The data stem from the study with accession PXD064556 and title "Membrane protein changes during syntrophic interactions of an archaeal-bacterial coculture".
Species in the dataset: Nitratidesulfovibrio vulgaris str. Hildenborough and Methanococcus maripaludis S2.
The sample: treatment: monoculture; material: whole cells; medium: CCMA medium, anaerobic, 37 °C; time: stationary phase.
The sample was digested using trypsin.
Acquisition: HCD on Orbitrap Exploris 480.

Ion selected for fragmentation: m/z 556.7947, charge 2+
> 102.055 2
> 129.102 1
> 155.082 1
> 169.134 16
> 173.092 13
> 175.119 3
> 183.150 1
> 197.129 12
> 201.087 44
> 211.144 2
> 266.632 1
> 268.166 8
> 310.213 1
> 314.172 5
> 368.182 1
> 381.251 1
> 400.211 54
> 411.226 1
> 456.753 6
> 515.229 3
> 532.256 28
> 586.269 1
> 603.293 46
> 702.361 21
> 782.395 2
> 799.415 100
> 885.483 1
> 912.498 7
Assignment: AELPVAPMER
How sure: confident, 99%
Molecular formula: C48H81N13O15S | Calculated mass: 1111.5696 Da | Precursor error: +4.7 ppm | Share of listed intensity explained: 98% | Bonds covered: 6 of 9 | From protein: Archaeal histone B (HMmB, Q6LXK3) | Species: Methanococcus maripaludis
Peaks accounted for: y1 +R (175.119); y4 +PME (532.256); y5 +A (603.293); y6 +V (702.361); y7 +P (799.415); y7²⁺ (400.211); y8 +L (912.498); y8²⁺ (456.753); b2 +AE (201.087); b3 +L (314.172); b4 +P (411.226); y4-NH3 (515.229); y5-NH3 (586.269); y7-NH3 (782.395); a2 (173.092); internal PV-CO (169.134); internal LP-CO (183.150); internal PV (197.129); internal LP (211.144); internal PVA (268.166); internal LPV (310.213); internal LPVA (381.251); E immonium (102.055)